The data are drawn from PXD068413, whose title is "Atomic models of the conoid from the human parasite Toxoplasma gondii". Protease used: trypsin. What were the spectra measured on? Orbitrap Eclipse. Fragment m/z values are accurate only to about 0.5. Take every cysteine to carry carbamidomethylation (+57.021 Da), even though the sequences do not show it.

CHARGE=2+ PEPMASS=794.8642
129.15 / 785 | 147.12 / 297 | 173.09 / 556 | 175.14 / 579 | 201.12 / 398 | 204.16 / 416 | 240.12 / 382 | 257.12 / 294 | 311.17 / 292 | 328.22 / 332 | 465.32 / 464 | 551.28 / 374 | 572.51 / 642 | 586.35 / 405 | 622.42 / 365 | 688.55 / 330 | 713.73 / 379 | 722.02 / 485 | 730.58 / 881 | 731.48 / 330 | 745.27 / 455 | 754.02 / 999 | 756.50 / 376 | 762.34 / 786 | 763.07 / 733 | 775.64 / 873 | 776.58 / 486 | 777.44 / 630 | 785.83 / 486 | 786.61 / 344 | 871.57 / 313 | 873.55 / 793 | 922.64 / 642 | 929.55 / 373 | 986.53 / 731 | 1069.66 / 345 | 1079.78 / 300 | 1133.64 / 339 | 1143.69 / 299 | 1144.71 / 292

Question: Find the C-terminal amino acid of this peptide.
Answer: Arginine, i.e. R.

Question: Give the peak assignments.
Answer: y1 +R 175.14, y5 551.28, y6 +A 622.42, y9 +PPL 929.55, y9++ 465.32, y10 +G 986.53, y11 +M[Oxidation] 1133.64, b2 +QQ 257.12, b3 +A 328.22, b2-NH3 240.12, b3-NH3 311.17, b5-NH3 586.35, p-H2O++ 785.83

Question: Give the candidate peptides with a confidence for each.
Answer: QQAQM[Oxidation]GPPLAM[Oxidation]GGDR
Conf.: 99%
Lower-ranked matches: n/a

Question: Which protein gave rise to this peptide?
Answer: C3H1-type domain-containing protein (TGME49_247450, A0A125YQ84), residues 1909 to 1923.

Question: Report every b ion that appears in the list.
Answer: b2 and b3.

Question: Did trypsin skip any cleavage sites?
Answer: Count: 0.

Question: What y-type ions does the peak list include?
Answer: y1, y5, y6, y9, y10 and y11.